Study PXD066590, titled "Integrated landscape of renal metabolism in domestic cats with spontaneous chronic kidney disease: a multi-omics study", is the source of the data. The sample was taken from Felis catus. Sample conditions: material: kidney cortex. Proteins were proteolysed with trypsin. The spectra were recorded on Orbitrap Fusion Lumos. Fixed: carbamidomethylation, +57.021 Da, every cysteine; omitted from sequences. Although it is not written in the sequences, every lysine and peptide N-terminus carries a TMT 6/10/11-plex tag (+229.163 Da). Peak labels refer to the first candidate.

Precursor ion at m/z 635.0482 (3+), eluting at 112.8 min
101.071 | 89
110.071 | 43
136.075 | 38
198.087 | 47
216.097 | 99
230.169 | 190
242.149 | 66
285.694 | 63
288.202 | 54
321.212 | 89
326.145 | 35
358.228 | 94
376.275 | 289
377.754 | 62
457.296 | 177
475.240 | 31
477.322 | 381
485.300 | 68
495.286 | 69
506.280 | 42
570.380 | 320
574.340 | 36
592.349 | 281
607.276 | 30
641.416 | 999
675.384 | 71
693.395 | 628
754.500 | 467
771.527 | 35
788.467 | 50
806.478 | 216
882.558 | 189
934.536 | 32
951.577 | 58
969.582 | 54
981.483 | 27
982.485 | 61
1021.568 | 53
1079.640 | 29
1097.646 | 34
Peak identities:
y1 +K	376.275
y2 +T	477.322
y3 +D	592.349
y4 +T	693.395
y5 +L	806.478
y6 +Q	934.536
y7 +S	1021.568
b1 +Q	358.228
b2 +V	457.296
b3 +L	570.380
b4 +A	641.416
b5 +L	754.500
b6 +Q	882.558
b7 +S	969.582
b8 +Q	1097.646
y3-H2O	574.340
y4-H2O	675.384
y5-H2O	788.467
b7-H2O	951.577
b8-H2O	1079.640
internal-QS-H2O	198.087
internal-QS	216.097
internal-LQ	242.149
Imm-Q	101.071
tag ion	230.169
Candidate sequences:
- QVLALQSQLTDTK 99%
Formula: C78[13C]8H149N19[15N]2O26
Calculated mass: 1902.1192 Da
Precursor error: +1.9 ppm
Matched intensity: 87%
Bonds covered: 12 of 12
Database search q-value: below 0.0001
From protein: Myosin heavy chain 10 (MYH10, A0ABI7Z1Y0)
Location: 1386-1398
Taxon: Felis catus
Order not shown by the fragments: none